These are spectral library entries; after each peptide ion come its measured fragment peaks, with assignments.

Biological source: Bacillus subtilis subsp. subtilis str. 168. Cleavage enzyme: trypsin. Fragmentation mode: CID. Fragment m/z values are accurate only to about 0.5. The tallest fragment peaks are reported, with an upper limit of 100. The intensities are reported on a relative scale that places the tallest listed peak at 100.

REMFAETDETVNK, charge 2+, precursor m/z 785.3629
244.18 2
253.29 5
261.14 6
327.31 3
330.24 3
343.19 3
354.28 2
360.35 4 y3
366.35 3
371.25 7
389.28 2 a3
414.38 5
417.20 3 b3
442.36 2
451.30 3
461.34 8 y4
468.25 3
469.40 4
486.30 100
536.38 3 a4
537.44 4
553.28 2
554.42 7
555.59 3
556.47 3
564.32 4 b4
565.43 5
566.27 3
571.33 4
572.42 6 y5-H2O
573.36 2
582.45 11
583.53 3
588.12 3
590.44 16 y5
591.40 4 y5 isotope
596.65 3
597.57 3
599.49 53
600.42 11
601.45 9
606.07 4
630.00 3
633.24 4
635.42 8 b5
636.37 3 b5 isotope
646.39 3
653.45 3
665.46 2
666.51 2
670.50 3
680.42 3
696.46 5
703.86 4
714.55 13
723.66 2
736.37 3
737.83 3
740.56 4
741.51 8
747.44 4 b6-NH3
749.64 4
750.57 4
757.50 2
758.80 3
764.35 21 b6
765.47 4 b6 isotope
766.40 9
767.53 38
768.53 12
773.64 2
775.67 3
776.68 25 p-H2O++
777.57 3
806.50 4 y7
865.56 8 b7
866.48 3 b7 isotope
935.49 3 y8
980.52 31 b8
981.55 13 b8 isotope
1006.50 3 y9
1109.56 16 b9
1110.62 11 b9 isotope
1166.62 3
1192.72 10 b10-H2O
1193.60 4
1210.63 13 b10
1211.66 8 b10 isotope
1265.66 3
1266.66 3
1281.73 10 a11
1282.81 5
1291.72 5 b11-H2O
1292.76 3
1309.73 32 b11
1310.69 17 b11 isotope
1423.78 11 b12
1424.66 12 b12 isotope
1425.72 5
1441.70 4
Probability: 0.99

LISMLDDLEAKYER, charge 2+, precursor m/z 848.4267
296.29 3 b3-H2O
314.29 5 b3
332.21 3
467.23 16 y3
505.33 5
512.42 4 y8++
544.31 3
556.36 4
569.74 4
584.38 4
585.40 5
586.33 5
595.36 12 y4
598.56 3
603.37 7
613.17 3
620.72 5
626.52 10 y10++
655.48 6 b6-H2O
657.39 4
661.20 9
666.43 29 y5
667.51 16 y5 isotope
670.09 3
671.42 3
673.48 5 b6
674.46 3 b6 isotope
683.45 3
690.67 3
692.06 17 y11++
698.52 6
699.41 20
700.50 9
704.70 3
705.62 3
716.44 36
717.46 15
726.40 6
727.11 5
735.60 100 y12++
740.63 3
770.52 5 b7-H2O
777.56 3
781.75 3
786.54 4
788.48 10 b7
789.69 4
791.96 8 y13++
792.57 4
795.46 21 y6
796.53 9 y6 isotope
804.73 6
813.47 3
814.96 4
826.51 3
829.46 8
830.36 12
831.30 10
838.41 11
839.23 13
892.74 7
908.55 23 y7
909.64 9 y7 isotope
915.06 3
917.70 6
956.96 5
969.19 4
969.86 8
985.73 4
988.34 16
989.20 16
991.02 12
991.82 21
992.59 3
999.43 5
1000.32 5
1012.37 5
1021.60 6
1023.61 29 y8
1024.69 12 y8 isotope
1030.58 4 b9
1059.68 29
1060.45 10
1063.53 4
1072.04 3
1092.55 4
1093.42 3
1121.69 3
1138.64 42 y9
1139.67 17 y9 isotope
1149.52 5
1251.75 22 y10
1252.79 11 y10 isotope
1382.83 5 y11
1383.85 3 y11 isotope
1392.95 3
1451.87 3
1469.84 20 y12
1470.91 11 y12 isotope
1521.92 3 b13
Probability: 0.99

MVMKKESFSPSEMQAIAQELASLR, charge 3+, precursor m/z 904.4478
375.31 9 y3
446.30 14 y4
447.28 5 y4 isotope
559.53 18 y5
573.33 6
660.81 5
688.50 31 y6
689.56 9 y6 isotope
691.48 5 b12++
712.97 5
732.61 4
742.18 7
746.06 5
747.60 7 b6
748.70 7
753.05 5
757.31 12 b13++
789.68 5
791.76 5
798.31 16
811.93 5
812.61 11
816.55 51 y7
817.64 18 y7 isotope
818.68 7
821.12 20 b14++
822.33 16
823.14 11
828.61 7
832.16 4
834.56 5 b7
842.84 4
845.46 5
847.78 16
856.34 31 b15++
857.16 26
858.08 5
866.21 7 y16++
869.74 4
870.63 5 y8-NH3
877.74 4
880.08 5
886.65 8
887.60 100 y8
888.55 44 y8 isotope
889.67 12
892.80 7
893.91 4
939.92 11
940.67 5
947.71 5
948.77 30 b17++
949.80 11
963.50 5
981.51 11 b8
982.68 8
1000.62 57 y9
1001.72 20 y9 isotope
1002.78 9
1004.74 4
1013.18 17
1018.92 5
1020.83 5
1050.67 4 b9-H2O
1052.73 5
1054.02 5
1054.90 4
1068.68 20 b9
1069.77 10 b9 isotope
1070.71 5
1071.76 45 y10
1072.90 18 y10 isotope
1073.91 8
1077.47 21 b19++
1078.38 12
1081.29 5
1111.84 15 y20++
1112.90 5
1125.37 8
1133.93 24 b20++
1134.99 9
1139.80 6
1151.45 7
1152.57 5
1160.92 4
1169.40 29 b21++
1170.37 14
1176.02 6
1182.91 11
1198.94 6
1199.81 16 y11
1200.87 14 y11 isotope
1203.81 6
1213.23 17
1241.63 12
1252.85 7 b11
1269.52 19 b23++
1270.53 13
1330.99 7
1331.86 5
Probability: 0.99

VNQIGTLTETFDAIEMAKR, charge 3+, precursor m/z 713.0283
325.24 2
342.18 6 b3
356.26 1
393.27 2
410.39 2
427.32 2
438.38 1
455.30 5 b4
541.12 1
545.47 1
547.40 1
591.69 5
613.83 1
630.44 6
634.55 2
636.24 11 y17-H2O+++
642.19 6 y17+++
653.01 1
656.21 2
659.64 1
668.38 4
674.55 4
680.11 4 y18+++
681.22 2
685.40 1
691.65 2
695.47 2
696.17 2 b13++
697.26 1
698.28 2
700.43 1
701.49 8
703.78 3
731.82 1
754.03 2
763.20 8 y13++
812.84 1
813.66 8 y14++
818.75 1
825.41 1
832.97 4 y15-H2O++
833.67 2
842.19 100 y15++
843.06 1
851.60 1
874.49 1
875.60 1
876.67 1
879.56 1
889.82 3
898.80 41 y16++
933.65 1
945.24 1
953.95 8
954.75 3
962.62 17 y17++
963.28 11
1007.62 2
1019.58 1
1020.25 2
1025.22 2
1120.69 1
Probability: 0.99